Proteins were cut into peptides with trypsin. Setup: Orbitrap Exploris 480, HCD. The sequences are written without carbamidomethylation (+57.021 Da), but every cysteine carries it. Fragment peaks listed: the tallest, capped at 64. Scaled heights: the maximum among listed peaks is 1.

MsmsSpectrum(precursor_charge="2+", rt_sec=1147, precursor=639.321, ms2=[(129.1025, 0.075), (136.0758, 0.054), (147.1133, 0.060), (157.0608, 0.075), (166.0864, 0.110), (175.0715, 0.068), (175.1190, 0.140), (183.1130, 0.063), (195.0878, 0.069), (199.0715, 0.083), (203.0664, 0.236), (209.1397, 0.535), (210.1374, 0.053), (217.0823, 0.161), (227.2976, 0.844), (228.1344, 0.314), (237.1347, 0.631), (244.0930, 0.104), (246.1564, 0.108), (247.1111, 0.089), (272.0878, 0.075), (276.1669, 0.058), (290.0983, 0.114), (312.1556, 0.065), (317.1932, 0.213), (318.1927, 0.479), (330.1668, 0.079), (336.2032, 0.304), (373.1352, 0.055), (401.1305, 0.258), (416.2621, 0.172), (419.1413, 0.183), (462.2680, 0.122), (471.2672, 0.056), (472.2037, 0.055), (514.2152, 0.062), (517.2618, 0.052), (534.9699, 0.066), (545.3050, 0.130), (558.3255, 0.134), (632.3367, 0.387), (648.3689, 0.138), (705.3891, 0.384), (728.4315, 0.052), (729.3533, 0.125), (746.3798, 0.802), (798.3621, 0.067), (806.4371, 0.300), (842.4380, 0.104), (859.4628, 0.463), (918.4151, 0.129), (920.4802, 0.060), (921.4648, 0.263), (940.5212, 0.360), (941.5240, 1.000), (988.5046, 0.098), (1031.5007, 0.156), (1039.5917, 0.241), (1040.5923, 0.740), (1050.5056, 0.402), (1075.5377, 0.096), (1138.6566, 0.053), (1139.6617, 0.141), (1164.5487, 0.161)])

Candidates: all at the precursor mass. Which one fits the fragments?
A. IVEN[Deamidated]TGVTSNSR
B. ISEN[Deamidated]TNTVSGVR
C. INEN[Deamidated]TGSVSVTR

C, that is, INEN[Deamidated]TGSVSVTR.

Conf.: 98%
Fragment assignments: 175.12 y1+ | 228.13 b2+ | 276.17 y2+ | 462.27 y4+ | 472.20 b4+ | 648.37 y6+ | 705.39 y7+ | 798.36 b8-H2O+ | 806.44 y8+ | 921.46 y9+ | 1050.51 y10+ | 1164.55 y11+